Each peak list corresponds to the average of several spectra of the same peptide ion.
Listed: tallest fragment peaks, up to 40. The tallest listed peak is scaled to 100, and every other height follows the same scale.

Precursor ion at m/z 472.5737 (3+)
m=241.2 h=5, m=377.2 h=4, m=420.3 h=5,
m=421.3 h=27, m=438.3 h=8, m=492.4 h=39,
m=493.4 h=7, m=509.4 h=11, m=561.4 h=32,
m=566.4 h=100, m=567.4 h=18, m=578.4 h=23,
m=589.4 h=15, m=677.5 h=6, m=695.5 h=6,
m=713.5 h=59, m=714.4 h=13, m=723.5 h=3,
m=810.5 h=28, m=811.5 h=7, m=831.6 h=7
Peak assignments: b2-NH3+ (241.2), y3-NH3+ (420.3), b3+ (421.3), b4+ (492.4), b4+ isotope (493.4), y4+ (566.4), y4+ isotope (567.4), a5+ (578.4), b5-NH3+ (589.4), y5-H2O+ (695.5), y5+ (713.5), y5+ isotope (714.4), y6+ (810.5), y6+ isotope (811.5)
Assignment: RTYANPFEVYR
P(correct): 99%
Mods: none
Formula: C65H94N18O18
Calculated monoisotopic mass: 1414.6993 Da
Explained intensity: 83%
Cleavages seen: 5 of 10

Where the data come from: Sample source (organism): Zea mays. Fragmentation method: HCD. Fragments were measured at unit resolution, so match them within 0.5 m/z.